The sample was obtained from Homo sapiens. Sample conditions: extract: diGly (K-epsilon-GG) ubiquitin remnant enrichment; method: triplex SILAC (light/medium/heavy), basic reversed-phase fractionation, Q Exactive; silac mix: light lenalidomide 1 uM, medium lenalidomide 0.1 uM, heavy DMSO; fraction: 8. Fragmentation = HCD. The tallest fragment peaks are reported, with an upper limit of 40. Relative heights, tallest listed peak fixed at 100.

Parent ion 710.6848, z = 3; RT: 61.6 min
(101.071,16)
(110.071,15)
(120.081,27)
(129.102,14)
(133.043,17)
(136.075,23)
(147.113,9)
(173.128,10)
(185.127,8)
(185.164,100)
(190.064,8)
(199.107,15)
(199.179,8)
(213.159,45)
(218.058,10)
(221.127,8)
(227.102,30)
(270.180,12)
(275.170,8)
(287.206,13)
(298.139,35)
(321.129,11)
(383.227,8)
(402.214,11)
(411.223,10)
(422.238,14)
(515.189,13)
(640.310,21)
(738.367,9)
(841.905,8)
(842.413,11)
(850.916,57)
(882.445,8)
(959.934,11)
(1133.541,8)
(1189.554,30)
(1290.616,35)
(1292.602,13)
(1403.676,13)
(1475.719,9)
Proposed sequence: VLGC[Carbamidomethyl]PEALTGSYKSMFQ[Deamidated]KL
How sure: 20%
Could also be: VLGC[Carbamidomethyl]PEALTGSYKSMFQKL via the M+1 peak, probability 20%; FGFVDAQKEDMPPEHVRK, probability 15%
Observed mass: 2129.033 Da
Ion assignments, taking the likeliest candidate: 1290.616 y11; 850.916 y15 2+; 213.159 b2; 270.180 b3; 842.413 y15-NH3 2+; 185.164 a2; 185.127 internal-AL; 190.064 internal-GC[Carbamidomethyl]-CO; 199.107 internal-PE-CO; 218.058 internal-GC[Carbamidomethyl]; 227.102 internal-PE; 298.139 internal-PEA; 411.223 internal-PEAL; 120.081 imm F; 133.043 imm C(cam); 136.075 imm Y